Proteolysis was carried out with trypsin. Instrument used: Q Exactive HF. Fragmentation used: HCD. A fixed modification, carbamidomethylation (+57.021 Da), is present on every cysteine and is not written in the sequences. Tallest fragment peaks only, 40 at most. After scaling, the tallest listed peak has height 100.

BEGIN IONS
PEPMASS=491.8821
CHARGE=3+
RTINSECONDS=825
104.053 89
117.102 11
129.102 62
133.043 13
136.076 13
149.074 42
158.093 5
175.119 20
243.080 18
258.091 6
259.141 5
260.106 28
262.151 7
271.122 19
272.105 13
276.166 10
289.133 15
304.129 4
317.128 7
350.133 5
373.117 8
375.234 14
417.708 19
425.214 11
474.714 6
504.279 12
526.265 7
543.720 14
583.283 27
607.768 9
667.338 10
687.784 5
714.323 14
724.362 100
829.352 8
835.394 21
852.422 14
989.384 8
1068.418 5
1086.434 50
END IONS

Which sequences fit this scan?
VCKPCDMGTYSR [99%]

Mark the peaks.
imm M 104.05 | imm C(cam) 133.04 | imm Y 136.08 | y_1-NH3 158.09 | y_1 175.12 | PC internal 258.09 | b_2 260.11 | y_2 262.15 | CK internal 289.13 | PCD internal 373.12 | y_3 425.21 | y_4 526.27 | y_9 2+ 543.72 | y_5 583.28 | y_10 2+ 607.77 | y_11 2+ 687.78 | y_6 714.32 | y_7 829.35 | y_8 989.38 | y_9-H2O 1068.42 | y_9 1086.43
Probable co-eluting peptide: MQGYEVTR, charge 2, m/z 492.23; its peaks: y_2 276.17 | b_3 317.13 | y_3 375.23 | y_4 504.28 | y_5 667.34 | y_6 724.36 | y_7 852.42